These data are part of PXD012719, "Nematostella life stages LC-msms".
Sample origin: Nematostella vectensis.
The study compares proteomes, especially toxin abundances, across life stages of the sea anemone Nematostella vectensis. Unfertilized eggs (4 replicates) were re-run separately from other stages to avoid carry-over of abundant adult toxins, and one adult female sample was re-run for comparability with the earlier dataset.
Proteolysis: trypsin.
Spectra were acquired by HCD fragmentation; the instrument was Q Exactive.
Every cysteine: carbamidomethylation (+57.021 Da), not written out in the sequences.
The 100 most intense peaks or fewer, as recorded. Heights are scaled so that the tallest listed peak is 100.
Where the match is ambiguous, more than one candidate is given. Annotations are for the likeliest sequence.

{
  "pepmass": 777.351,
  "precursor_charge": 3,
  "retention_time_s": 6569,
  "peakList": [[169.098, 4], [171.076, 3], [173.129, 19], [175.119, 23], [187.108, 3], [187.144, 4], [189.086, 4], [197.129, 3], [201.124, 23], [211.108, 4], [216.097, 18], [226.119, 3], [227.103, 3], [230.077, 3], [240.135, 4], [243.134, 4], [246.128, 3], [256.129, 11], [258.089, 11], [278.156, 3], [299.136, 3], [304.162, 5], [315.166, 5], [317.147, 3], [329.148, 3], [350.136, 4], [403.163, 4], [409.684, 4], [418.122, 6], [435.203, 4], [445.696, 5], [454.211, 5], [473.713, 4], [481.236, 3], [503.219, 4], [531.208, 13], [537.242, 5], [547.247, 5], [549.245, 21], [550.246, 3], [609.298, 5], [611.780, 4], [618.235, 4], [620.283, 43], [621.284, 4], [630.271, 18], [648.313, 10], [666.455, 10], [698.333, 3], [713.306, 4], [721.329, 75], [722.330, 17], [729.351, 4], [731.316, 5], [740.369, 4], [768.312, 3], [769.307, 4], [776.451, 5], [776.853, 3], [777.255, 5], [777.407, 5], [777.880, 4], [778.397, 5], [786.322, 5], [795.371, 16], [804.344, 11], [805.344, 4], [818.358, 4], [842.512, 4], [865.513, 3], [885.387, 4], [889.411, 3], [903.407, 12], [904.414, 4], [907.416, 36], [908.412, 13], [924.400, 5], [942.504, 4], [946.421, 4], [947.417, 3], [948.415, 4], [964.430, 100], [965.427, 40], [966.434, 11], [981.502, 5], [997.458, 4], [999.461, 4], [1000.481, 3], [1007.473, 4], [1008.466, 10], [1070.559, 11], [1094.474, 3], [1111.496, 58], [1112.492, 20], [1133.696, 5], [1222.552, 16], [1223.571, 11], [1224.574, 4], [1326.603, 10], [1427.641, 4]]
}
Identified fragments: 169.098 b2-H2O; 171.076 internal TS-H2O; 173.129 internal VT-CO; 175.119 y1; 187.108 b2; 189.086 internal TS; 201.124 internal VT; 216.097 internal SQ; 256.129 b3-H2O; 258.089 internal PC; 299.136 internal TSQ-H2O; 304.162 y2; 317.147 internal TSQ; 418.122 internal PCC; 435.203 y3; 445.696 y7-NH3++; 454.211 y7++; 473.713 y8-H2O++; 531.208 internal PCCI; 547.247 y9-H2O++; 549.245 y4; 550.246 y4 M+1; 620.283 y5; 621.284 y5 M+1; 630.271 internal PCCIV; 721.329 y6; 722.330 y6 M+1; 786.322 b7-H2O; 804.344 b7; 805.344 b7 M+1; 903.407 b8; 904.414 b8 M+1; 907.416 y7; 908.412 y7 M+1; 946.421 y8-H2O; 947.417 y8-H2O M+1; 948.415 y8-H2O M+2; 964.430 y8; 965.427 y8 M+1; 966.434 y8 M+2; 1094.474 y9-NH3; 1111.496 y9; 1112.492 y9 M+1; 1326.603 y11; 1427.641 y12
Suggested sequence: VSSPCCIVTSQFGWTANMER, 99%
Chemical formula: C98H152N28O32S3
Calculated mass: 2329.0290 Da
Share of listed intensity explained: 72%
Cleavages seen: 13 of 19
Protein match: Histidine kinase/HSP90-like ATPase domain-containing protein (NEMVEDRAFT_v1g178640, A7RJ66)
Neutral mass: 2329.031 Da